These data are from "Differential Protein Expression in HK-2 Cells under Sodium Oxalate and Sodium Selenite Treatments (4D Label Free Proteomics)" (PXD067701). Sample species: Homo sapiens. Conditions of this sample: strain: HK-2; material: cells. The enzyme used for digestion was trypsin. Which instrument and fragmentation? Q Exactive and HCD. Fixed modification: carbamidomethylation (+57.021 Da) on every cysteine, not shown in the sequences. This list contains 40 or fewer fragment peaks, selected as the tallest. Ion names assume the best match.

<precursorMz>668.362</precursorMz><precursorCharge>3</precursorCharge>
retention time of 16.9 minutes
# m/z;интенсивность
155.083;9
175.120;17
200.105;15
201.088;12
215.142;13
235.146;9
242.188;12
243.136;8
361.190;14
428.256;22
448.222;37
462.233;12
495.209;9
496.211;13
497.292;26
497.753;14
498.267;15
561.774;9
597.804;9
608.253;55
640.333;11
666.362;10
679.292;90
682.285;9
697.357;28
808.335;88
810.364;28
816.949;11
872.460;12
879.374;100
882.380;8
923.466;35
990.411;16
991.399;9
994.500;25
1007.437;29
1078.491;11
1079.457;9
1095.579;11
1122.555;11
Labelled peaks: {"175.120": "y1 +R", "1095.579": "y9", "666.362": "y11++ +HV", "243.136": "b2 +LE", "872.460": "y15-NH3++", "215.142": "a2"}
Top candidate: LEQSTLHVHQSQQQALR
ID confidence: moderate, 65%